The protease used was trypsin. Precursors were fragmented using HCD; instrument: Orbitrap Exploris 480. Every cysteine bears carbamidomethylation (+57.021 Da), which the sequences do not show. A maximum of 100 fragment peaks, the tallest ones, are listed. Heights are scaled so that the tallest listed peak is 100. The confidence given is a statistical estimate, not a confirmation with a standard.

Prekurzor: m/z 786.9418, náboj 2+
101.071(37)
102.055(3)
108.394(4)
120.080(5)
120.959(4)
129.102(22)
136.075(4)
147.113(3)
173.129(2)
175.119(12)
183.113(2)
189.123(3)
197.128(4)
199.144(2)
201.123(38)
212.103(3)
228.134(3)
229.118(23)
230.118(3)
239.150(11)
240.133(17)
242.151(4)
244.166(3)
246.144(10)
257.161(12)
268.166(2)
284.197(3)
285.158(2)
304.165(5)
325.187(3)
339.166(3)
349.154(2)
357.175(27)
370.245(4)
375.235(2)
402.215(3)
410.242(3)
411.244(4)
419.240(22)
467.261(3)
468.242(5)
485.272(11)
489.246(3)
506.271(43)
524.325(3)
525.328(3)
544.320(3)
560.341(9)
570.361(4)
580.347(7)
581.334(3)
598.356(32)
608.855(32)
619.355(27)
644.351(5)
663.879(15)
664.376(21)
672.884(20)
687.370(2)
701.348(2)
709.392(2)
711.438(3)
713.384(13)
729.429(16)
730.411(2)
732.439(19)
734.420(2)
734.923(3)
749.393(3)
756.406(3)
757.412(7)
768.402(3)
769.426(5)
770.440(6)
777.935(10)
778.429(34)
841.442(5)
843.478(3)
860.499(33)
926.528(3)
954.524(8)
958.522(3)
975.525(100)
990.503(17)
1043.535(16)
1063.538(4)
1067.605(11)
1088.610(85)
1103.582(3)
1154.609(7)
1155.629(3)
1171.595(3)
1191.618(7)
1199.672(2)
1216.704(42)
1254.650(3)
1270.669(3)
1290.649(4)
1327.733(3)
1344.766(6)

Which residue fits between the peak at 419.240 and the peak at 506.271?
The peaks are 87.031 apart, matching serine (S) with residue mass 87.032.

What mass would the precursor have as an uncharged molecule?
Result 1571.869 Da; calc: (m/z − 1.00728) × 2.

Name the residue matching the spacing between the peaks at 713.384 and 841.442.
With a residue mass of 128.059, glutamine (Q) matches the gap of 128.058.

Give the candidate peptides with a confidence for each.
DLQKIDQIISPFR (almost certain)

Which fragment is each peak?
975.525 y8
1088.610 y9
506.271 y4
1216.704 y10
201.123 a2
101.071 immonium Q
778.429 parent-NH3 2+
860.499 y7
598.356 b5
608.855 y10 2+
619.355 y5
357.175 b3
229.118 b2
419.240 y3
664.376 y11-NH3 2+
672.884 y11 2+
732.439 y6
729.429 y12 2+
663.879 y11-H2O 2+
713.384 b6
175.119 y1
257.161 QK internal
485.272 b4
1067.605 b9
777.935 parent-H2O 2+
954.524 b8
580.347 b5-H2O
1344.766 y11
468.242 b4-NH3
841.442 b7
120.080 immonium F
570.361 a5
370.245 LQK internal
242.151 LQ internal
1327.733 y11-NH3
339.166 b3-H2O
489.246 y4-NH3
843.478 y7-NH3
581.334 b5-NH3
467.261 b4-H2O
402.215 y3-NH3
926.528 a8
1199.672 y10-NH3

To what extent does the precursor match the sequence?
The calculated value is m/z 786.9408, and the resulting error is +1.2 ppm.